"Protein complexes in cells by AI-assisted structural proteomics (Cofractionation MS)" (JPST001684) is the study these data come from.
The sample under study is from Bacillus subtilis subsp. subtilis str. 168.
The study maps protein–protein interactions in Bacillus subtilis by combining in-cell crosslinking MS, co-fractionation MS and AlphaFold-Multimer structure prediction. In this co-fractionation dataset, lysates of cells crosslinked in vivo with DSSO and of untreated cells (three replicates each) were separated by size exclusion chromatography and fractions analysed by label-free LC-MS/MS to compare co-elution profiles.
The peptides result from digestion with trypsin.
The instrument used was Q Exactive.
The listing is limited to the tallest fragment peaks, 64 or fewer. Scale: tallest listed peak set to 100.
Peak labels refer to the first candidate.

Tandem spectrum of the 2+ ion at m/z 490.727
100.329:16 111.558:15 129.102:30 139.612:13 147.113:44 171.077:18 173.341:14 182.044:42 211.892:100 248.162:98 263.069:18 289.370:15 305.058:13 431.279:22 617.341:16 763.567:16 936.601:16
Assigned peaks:
147.11: y1
129.10: y1-H2O
431.28: y3
263.07: b2
617.34: y5
Peptide call: DM(+15.99)TGEQRK (very strong, 99%)
Modifications: oxidation on M2 | Formula: C37H65N13O16S | Calculated monoisotopic mass: 979.4393 Da | Matched intensity: 26% | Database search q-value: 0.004 | Protein's organism: Bacillus subtilis | Observed mass: 979.439 Da